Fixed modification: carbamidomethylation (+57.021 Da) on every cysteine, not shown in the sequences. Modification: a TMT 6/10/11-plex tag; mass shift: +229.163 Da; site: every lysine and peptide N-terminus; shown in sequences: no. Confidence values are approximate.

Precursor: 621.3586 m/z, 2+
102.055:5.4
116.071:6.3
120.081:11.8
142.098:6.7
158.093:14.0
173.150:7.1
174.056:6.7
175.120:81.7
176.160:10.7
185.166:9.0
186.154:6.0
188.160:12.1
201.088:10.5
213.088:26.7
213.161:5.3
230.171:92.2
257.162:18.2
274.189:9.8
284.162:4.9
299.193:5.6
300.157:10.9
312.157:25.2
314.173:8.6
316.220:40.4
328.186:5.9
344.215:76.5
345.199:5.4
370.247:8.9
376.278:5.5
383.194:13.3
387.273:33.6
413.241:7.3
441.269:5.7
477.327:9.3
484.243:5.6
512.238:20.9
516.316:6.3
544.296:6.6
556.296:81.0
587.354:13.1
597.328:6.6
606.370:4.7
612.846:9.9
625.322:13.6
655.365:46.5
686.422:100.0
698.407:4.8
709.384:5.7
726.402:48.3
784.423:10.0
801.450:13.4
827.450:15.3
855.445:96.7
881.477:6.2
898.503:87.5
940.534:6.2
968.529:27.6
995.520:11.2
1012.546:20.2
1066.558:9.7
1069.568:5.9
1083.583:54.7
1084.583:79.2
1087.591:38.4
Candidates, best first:
* NPDVAELVR - 99%
Elemental formula: C51[13C]4H93N14[15N]O17
Bond coverage: 8 of 8
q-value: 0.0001
Protein: Argininosuccinate lyase (argH, B8FWX3)
Species: Desulfitobacterium hafniense
Observed mass: 1240.703 Da
Order not shown by the fragments: none
Annotated peaks:
- 102.055: Imm-E
- 158.093: y1-NH3
- 175.120: y1
- 185.166: LV-CO internal
- 201.088: AE internal
- 213.088: PD internal
- 213.161: LV internal
- 230.171: tag ion
- 257.162: y2-NH3
- 274.189: y2
- 300.157: VAE internal
- 312.157: PDV internal
- 314.173: AEL internal
- 316.220: a1
- 344.215: b1
- 370.247: y3-NH3
- 383.194: PDVA internal
- 387.273: y3
- 413.241: VAEL internal
- 441.269: b2
- 512.238: PDVAE internal
- 516.316: y4
- 556.296: b3
- 587.354: y5
- 612.846: precursor-NH3 2+
- 625.322: PDVAEL internal
- 655.365: b4
- 686.422: y6
- 698.407: a5
- 726.402: b5
- 784.423: y7-NH3
- 801.450: y7
- 827.450: a6
- 855.445: b6
- 881.477: y8-NH3
- 898.503: y8
- 940.534: a7
- 968.529: b7

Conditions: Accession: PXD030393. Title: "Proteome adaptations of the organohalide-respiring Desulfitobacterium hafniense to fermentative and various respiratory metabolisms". The sample analysed here came from Desulfitobacterium hafniense DCB-2. Conditions of this sample: strain: DCB-2; material: cells; extract: OFF-Gel peptide fraction; fraction: 01. Digest: trypsin. Mass spectrometer: Orbitrap Fusion Lumos. Fragmentation method: HCD.